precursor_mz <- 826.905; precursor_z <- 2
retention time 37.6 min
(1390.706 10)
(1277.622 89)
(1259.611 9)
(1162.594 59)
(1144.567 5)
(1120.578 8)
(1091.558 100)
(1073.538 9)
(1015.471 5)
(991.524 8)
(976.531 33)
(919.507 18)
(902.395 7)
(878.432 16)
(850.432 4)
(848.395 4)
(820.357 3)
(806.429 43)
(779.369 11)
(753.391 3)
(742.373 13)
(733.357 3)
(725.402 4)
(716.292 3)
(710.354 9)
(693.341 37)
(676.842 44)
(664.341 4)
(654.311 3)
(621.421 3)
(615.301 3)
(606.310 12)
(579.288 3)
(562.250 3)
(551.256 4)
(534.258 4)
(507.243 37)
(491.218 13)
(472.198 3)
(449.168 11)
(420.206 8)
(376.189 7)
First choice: FDIDAN(deam)GILSVSASDK
Match confidence: confident
Bond coverage: 11 of 15 | Measured neutral mass: 1651.795 Da
Peak labels: 376.189 -> b3+, 420.206 -> y4+, 491.218 -> b4+, 507.243 -> y5+, 534.258 -> a5+, 562.250 -> b5+, 606.310 -> y6+, 693.341 -> y7+, 716.292 -> b7-H2O+, 806.429 -> y8+, 919.507 -> y9+, 976.531 -> y10+, 1073.538 -> y11-H2O+, 1091.558 -> y11+, 1162.594 -> y12+, 1259.611 -> y13-H2O+, 1277.622 -> y13+, 1390.706 -> y14+

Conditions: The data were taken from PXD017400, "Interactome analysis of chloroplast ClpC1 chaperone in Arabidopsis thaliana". Sample species: Arabidopsis thaliana. Recorded for this sample: material: rosette leaf, StrepTactin affinity eluate. Protease for the digest: trypsin. Instrument of acquisition: Q Exactive.